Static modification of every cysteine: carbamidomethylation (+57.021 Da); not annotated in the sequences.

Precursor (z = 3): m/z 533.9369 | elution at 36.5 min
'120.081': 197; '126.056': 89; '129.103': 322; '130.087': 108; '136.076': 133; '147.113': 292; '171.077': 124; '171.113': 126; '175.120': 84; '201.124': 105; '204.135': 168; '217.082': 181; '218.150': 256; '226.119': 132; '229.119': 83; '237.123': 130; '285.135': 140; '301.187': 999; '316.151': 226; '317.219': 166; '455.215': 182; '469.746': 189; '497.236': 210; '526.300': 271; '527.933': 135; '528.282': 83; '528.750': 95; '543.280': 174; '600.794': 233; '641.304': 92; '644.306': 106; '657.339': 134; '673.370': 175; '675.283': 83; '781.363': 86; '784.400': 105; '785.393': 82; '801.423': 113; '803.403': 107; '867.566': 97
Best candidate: QSALDFHQFPQPGK
ID confidence: confident
Modified residues: none | Molecular formula: C73H106N20O21 | Precursor error: +3.0 ppm | Intensity explained: 72% | Backbone bonds with an ion: 10 of 13 | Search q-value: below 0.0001 | From protein: NADP-dependent malic enzyme (GPY51_00960, A0A6L9JEY3) | Protein's organism: Photorhabdus laumondii | Observed mass: 1598.789 Da
Interpreted peaks: immonium F = 120.08; y1-18 = 129.10; y1-17 = 130.09; y1 = 147.11; internal-LD-28 = 201.12; y2 = 204.14; internal-PQ = 226.12; internal-LD = 229.12; internal-FH = 285.14; y3 = 301.19; b8-18^2 = 455.22; y8^2 = 469.75; b5-18 = 497.24; y5 = 526.30; prec-18^3 = 527.93; b9-18^2 = 528.75; y9^2 = 543.28; y10^2 = 600.79; b11-18^2 = 641.30; b6-18 = 644.31; y11^2 = 657.34; y6 = 673.37; b7-18 = 781.36; y7-17 = 784.40; y7-17 isotope = 785.39; y7 = 801.42

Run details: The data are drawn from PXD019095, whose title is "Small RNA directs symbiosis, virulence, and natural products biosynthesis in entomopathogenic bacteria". Source organism: Photorhabdus laumondii. The proteins were cleaved with trypsin. Mass spectrometer: Q Exactive.